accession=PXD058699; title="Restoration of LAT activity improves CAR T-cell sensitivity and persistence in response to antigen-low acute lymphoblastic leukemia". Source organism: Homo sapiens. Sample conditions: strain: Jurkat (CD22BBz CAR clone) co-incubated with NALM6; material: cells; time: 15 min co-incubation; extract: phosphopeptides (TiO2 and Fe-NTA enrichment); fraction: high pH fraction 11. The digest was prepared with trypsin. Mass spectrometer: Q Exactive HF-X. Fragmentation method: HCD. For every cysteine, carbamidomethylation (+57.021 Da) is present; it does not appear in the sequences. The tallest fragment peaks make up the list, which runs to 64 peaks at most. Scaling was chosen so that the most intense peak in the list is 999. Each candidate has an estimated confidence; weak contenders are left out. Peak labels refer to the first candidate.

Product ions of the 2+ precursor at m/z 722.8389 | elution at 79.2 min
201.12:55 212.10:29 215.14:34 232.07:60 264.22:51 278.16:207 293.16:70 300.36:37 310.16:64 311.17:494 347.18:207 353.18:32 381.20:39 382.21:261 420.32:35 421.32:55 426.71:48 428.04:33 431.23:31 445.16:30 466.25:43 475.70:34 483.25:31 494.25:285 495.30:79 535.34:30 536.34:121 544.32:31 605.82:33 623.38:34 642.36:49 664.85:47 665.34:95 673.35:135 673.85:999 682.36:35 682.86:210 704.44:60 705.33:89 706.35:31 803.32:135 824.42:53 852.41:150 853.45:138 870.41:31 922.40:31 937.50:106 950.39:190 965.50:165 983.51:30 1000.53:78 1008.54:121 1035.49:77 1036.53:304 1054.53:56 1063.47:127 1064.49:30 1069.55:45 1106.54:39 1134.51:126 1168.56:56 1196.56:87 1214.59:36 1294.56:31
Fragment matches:
- precursor-H3PO4++, 673.85
- y2, 311.17
- b9-H3PO4, 1036.53
- b4-H3PO4, 494.25
- y3, 382.21
- b2, 278.16
- b3-H3PO4, 347.18
- b7, 950.39
- b8-H3PO4, 965.50
- b7-H3PO4, 852.41
- y7, 853.45
- b6, 803.32
- b8, 1063.47
- b9, 1134.51
- b6-H3PO4, 705.33
- b10-H3PO4, 1196.56
- y8, 1000.53
- y2-H2O, 293.16
- internal AC, 232.07
- y5, 642.36
- b7-H3PO4++, 426.71
- y9-H3PO4, 1069.55
- b7++, 475.70
- b6-H3PO4++, 353.18
- a7, 922.40
- b8-H3PO4++, 483.25
- b3, 445.16
- internal PN, 212.10
Proposed peptides:
#1 R(+6)DS(ph)FPNFLACK(+4): 0.99
Modifications: a heavy SILAC label on R1, phosphorylation on S3 and a SILAC label on K11; Formula: C54[13C]6H88[2H]4N17O20PS; Theoretical neutral mass: 1443.6615 Da; Explained intensity: 68%; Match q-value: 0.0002; Protein's organism: Homo sapiens; Precursor neutral mass: 1443.663 Da